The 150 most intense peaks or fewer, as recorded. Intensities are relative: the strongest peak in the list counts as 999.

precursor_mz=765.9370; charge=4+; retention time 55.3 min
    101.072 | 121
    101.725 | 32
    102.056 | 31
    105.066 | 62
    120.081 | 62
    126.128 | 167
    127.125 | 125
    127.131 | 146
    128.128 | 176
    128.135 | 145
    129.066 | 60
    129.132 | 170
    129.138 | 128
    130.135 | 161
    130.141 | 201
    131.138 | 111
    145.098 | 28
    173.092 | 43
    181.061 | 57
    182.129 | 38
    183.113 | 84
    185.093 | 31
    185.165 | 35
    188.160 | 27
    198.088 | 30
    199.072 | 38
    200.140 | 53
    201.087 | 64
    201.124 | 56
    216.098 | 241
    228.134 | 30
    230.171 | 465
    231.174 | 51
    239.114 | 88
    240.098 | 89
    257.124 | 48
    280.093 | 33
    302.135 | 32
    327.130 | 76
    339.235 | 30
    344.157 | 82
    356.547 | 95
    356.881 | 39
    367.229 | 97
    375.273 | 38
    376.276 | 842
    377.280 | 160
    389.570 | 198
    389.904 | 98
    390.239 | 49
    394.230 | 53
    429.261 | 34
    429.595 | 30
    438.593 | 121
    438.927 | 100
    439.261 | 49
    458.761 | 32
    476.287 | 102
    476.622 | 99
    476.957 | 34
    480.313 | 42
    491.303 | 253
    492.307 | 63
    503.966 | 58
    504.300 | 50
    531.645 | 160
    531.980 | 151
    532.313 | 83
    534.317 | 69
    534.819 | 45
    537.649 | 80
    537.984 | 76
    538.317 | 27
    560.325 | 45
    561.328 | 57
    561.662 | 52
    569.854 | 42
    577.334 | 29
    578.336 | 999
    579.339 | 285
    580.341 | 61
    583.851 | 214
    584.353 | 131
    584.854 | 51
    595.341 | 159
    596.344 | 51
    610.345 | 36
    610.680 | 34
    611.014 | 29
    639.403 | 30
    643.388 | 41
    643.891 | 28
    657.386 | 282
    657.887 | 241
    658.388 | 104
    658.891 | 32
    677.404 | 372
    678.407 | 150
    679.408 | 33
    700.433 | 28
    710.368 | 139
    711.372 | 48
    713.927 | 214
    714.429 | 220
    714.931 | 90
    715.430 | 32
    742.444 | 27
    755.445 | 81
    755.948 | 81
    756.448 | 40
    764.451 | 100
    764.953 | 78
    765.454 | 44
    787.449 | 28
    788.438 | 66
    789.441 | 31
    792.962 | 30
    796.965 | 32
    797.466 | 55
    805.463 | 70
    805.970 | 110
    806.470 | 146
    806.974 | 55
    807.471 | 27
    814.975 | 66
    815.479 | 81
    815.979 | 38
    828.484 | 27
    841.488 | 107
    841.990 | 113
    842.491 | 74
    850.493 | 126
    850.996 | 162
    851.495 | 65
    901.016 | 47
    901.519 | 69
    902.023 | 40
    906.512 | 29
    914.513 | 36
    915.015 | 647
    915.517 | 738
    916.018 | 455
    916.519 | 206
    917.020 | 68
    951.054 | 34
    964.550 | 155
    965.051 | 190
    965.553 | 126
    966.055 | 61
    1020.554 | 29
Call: (+229.16)-HIDDK(+229.16)VFLTTAEVISQQVSDK(+229.16)
ID confidence: almost certain
Modified residues: a TMT 6/10/11-plex tag on the N-terminus, a TMT 6/10/11-plex tag on K5 and a TMT 6/10/11-plex tag on K21
Calculated monoisotopic mass: 3059.7112 Da
Intensity explained: 85%
Bond coverage: 18 of 20
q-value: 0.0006
Protein: NADP-dependent malic enzyme (Me1, P06801)
Location: 472-492
Order not fixed by the main ion series: S15-Q16
Ion assignments:
- y3, 578.336
- y1, 376.276
- b12++ 13C, 915.517
- b12++, 915.015
- cleaved tag, 230.171
- b12++ 13C2, 916.018
- y4, 677.404
- y3 13C, 579.339
- b7++, 657.386
- y2, 491.303
- b7++ 13C, 657.887
- int SQ, 216.098
- b8++ 13C, 714.429
- b6++, 583.851
- b8++, 713.927
- b12++ 13C3, 916.519
- reporter, 130.141
- b6+++, 389.570
- b13++ 13C, 965.051
- reporter, 128.128
- reporter, 129.132
- reporter, 126.128
- b11++ 13C, 850.996
- reporter, 130.135
- y1 13C, 377.280
- b3, 595.341
- b13++, 964.550
- y4 13C, 678.407
- reporter, 127.131
- b10-H2O++ 13C, 806.470
- reporter, 128.135
- b4, 710.368
- b6++ 13C, 584.353
- reporter, 129.138
- b11++, 850.493
- b13++ 13C2, 965.553
- reporter, 127.125
- b7+++, 438.593
- immonium Q, 101.072
- b11-H2O++ 13C, 841.990
- reporter, 131.138
- b10-H2O++, 805.970
- b11-H2O++, 841.488
- b7++ 13C2, 658.388
- b8+++, 476.287
- b7+++ 13C, 438.927
- b8+++ 13C, 476.622
- b6+++ 13C, 389.904
- b1, 367.229
- b5+++, 356.547
- b8++ 13C2, 714.931
- int IS-H2O, 183.113
- int SQQ, 344.157
- b9-H2O++, 755.445
- b9-H2O++ 13C, 755.948
- b10++ 13C, 815.479
- b11-H2O++ 13C2, 842.491
- y5, 805.463
- b5++, 534.317
- b10++, 814.975
- y5-NH3, 788.438
- b11++ 13C2, 851.495
- int AE, 201.087
- y2 13C, 492.307
- immonium F, 120.081
- b13++ 13C3, 966.055
- y3 13C2, 580.341
- int IS, 201.124
- b10-H2O++ 13C2, 806.974
- y5-H2O++, 394.230
- int QV-CO, 200.140
- b3 13C, 596.344
- cleaved tag 13C, 231.174
- b6++ 13C2, 584.854
- b7+++ 13C2, 439.261
- b6+++ 13C2, 390.239
- int QQ, 257.124
- b4 13C, 711.372
- y3-H2O, 560.325
- b5++ 13C, 534.819
- int TA, 173.092
- b2, 480.313
- b9-H2O++ 13C2, 756.448
- b5+++ 13C, 356.881
- b10++ 13C2, 815.979
- b12+++, 610.345
- b12+++ 13C, 610.680
- b8+++ 13C2, 476.957
- y4 13C2, 679.408
- int TAE, 302.135
- b7++ 13C3, 658.891
- b8++ 13C3, 715.430
- immonium E, 102.056
- y5-NH3 13C, 789.441
- int QV, 228.134
- int SQ-H2O, 198.088
- a1, 339.235
- b3-H2O, 577.334
- b12+++ 13C2, 611.014
- y7, 1020.554
- y5-H2O, 787.449
- int TA-CO, 145.098
- b10-H2O++ 13C3, 807.471

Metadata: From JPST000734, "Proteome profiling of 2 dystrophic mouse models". The analysed material came from Mus musculus. Experimental condition: strain: C57BL/6 background; material: tibialis anterior muscle; health: mixed: healthy and Duchenne muscular dystrophy models; time: 80 weeks of age; multiplexed genotypes: wild type, mdx, mdx52 (3 mice each); fraction: IEF fraction 57. The enzyme used for digestion was trypsin. Spectra from Q Exactive, fragmentation method HCD.